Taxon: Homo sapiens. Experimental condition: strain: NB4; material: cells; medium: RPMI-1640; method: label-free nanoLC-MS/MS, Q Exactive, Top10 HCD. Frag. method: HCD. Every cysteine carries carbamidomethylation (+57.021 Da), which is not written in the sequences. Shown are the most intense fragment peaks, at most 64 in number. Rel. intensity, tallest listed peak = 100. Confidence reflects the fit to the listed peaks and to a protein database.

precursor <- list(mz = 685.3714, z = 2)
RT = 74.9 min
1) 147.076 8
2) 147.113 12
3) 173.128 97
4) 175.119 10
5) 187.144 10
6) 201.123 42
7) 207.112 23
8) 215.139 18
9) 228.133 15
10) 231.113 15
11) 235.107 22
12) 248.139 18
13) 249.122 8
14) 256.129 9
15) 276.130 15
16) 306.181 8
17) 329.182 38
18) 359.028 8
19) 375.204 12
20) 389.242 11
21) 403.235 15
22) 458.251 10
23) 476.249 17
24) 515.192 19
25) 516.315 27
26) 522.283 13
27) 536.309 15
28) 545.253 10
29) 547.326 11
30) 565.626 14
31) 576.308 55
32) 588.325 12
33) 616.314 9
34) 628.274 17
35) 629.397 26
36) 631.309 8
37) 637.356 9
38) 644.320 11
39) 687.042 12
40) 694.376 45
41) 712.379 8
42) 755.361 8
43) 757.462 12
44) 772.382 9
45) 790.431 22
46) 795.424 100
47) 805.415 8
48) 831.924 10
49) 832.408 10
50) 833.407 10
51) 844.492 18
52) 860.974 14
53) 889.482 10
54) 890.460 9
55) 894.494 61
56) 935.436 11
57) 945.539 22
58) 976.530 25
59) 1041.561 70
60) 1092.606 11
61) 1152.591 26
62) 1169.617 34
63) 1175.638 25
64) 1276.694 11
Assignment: TVQFVTGTFIEK - confident, 99%
Chemical formula: C64H100N14O19
Precursor error: -0.5 ppm
Matched intensity: 53%
Measured neutral mass: 1368.728 Da
Order not shown by the fragments: T1-V2, I10-E11
Peak annotations:
1) 147.076 8 (n/a)
2) 147.113 12 (y1)
3) 173.128 97 (a2)
4) 175.119 10 (n/a)
5) 187.144 10 (n/a)
6) 201.123 42 (b2)
7) 207.112 23 (n/a)
8) 215.139 18 (n/a)
9) 228.133 15 (internal VQ)
10) 231.113 15 (internal TF-H2O)
11) 235.107 22 (n/a)
12) 248.139 18 (n/a)
13) 249.122 8 (internal TF)
14) 256.129 9 (n/a)
15) 276.130 15 (n/a)
16) 306.181 8 (n/a)
17) 329.182 38 (b3)
18) 359.028 8 (n/a)
19) 375.204 12 (internal VQF)
20) 389.242 11 (y3)
21) 403.235 15 (n/a)
22) 458.251 10 (n/a)
23) 476.249 17 (b4)
24) 515.192 19 (n/a)
25) 516.315 27 (n/a)
26) 522.283 13 (n/a)
27) 536.309 15 (y4)
28) 545.253 10 (n/a)
29) 547.326 11 (n/a)
30) 565.626 14 (n/a)
31) 576.308 55 (y10-H2O^2+)
32) 588.325 12 (n/a)
33) 616.314 9 (n/a)
34) 628.274 17 (n/a)
35) 629.397 26 (n/a)
36) 631.309 8 (n/a)
37) 637.356 9 (y5)
38) 644.320 11 (n/a)
39) 687.042 12 (n/a)
40) 694.376 45 (y6)
41) 712.379 8 (n/a)
42) 755.361 8 (n/a)
43) 757.462 12 (n/a)
44) 772.382 9 (n/a)
45) 790.431 22 (n/a)
46) 795.424 100 (y7)
47) 805.415 8 (n/a)
48) 831.924 10 (n/a)
49) 832.408 10 (n/a)
50) 833.407 10 (n/a)
51) 844.492 18 (n/a)
52) 860.974 14 (n/a)
53) 889.482 10 (n/a)
54) 890.460 9 (n/a)
55) 894.494 61 (y8)
56) 935.436 11 (n/a)
57) 945.539 22 (n/a)
58) 976.530 25 (n/a)
59) 1041.561 70 (y9)
60) 1092.606 11 (n/a)
61) 1152.591 26 (y10-NH3)
62) 1169.617 34 (y10)
63) 1175.638 25 (n/a)
64) 1276.694 11 (n/a)